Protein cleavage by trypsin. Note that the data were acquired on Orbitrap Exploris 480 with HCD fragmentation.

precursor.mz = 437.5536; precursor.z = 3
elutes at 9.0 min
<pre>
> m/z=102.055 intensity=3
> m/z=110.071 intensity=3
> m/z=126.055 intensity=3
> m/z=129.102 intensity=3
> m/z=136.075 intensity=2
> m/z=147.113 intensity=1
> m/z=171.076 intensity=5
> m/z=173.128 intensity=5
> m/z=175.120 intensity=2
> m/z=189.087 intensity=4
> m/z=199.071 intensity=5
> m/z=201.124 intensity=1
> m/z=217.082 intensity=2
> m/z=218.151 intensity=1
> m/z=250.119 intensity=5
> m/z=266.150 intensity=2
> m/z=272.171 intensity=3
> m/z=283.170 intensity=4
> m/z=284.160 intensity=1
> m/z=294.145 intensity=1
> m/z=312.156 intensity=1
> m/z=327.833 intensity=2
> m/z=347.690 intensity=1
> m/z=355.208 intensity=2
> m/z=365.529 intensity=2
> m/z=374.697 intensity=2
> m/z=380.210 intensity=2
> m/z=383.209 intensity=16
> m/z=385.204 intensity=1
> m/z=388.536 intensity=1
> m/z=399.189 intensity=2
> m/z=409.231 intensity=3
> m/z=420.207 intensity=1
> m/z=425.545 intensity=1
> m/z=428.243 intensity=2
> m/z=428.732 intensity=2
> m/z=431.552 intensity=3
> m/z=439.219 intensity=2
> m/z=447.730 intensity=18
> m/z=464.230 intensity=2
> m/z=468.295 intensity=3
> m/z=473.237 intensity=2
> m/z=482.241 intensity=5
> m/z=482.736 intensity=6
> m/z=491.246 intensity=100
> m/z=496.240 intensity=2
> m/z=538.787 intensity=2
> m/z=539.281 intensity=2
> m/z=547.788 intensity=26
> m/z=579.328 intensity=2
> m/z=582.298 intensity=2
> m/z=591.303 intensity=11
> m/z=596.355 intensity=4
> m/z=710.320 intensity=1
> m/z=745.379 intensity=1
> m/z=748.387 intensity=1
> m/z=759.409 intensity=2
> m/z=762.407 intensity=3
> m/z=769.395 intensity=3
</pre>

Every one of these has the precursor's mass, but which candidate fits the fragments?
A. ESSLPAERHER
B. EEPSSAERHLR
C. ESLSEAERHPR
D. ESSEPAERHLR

Chosen: C (ESLSEAERHPR). b and y ions that find a matching peak: 5 for A, 2 for B, 11 for C and 4 for D.

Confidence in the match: secure, 99%
Peak annotations: 175.120 [y1], 272.171 [y2], 409.231 [y3], 283.170 [y4 2+], 347.690 [y5 2+], 383.209 [y6 2+], 447.730 [y7 2+], 491.246 [y8 2+], 327.833 [y8 3+], 547.788 [y9 2+], 365.529 [y9 3+], 591.303 [y10 2+], 217.082 [b2], 748.387 [y6-NH3], 374.697 [y6-NH3 2+], 439.219 [y7-NH3 2+], 482.241 [y8-H2O 2+], 482.736 [y8-NH3 2+], 538.787 [y9-H2O 2+], 582.298 [y10-H2O 2+], 199.071 [b2-H2O], 312.156 [b3-H2O], 399.189 [b4-H2O], 102.055 [a1], 189.087 [a2], 431.552 [precursor-H2O 3+], 173.128 [internal SL-CO], 201.124 [internal SL], 110.071 [imm. H]
Likely interfering peptide: NYQLHAK [z=2] - 147.113 [y1], 218.151 [y2], 355.208 [y3], 468.295 [y4], 596.355 [y5], 759.409 [y6]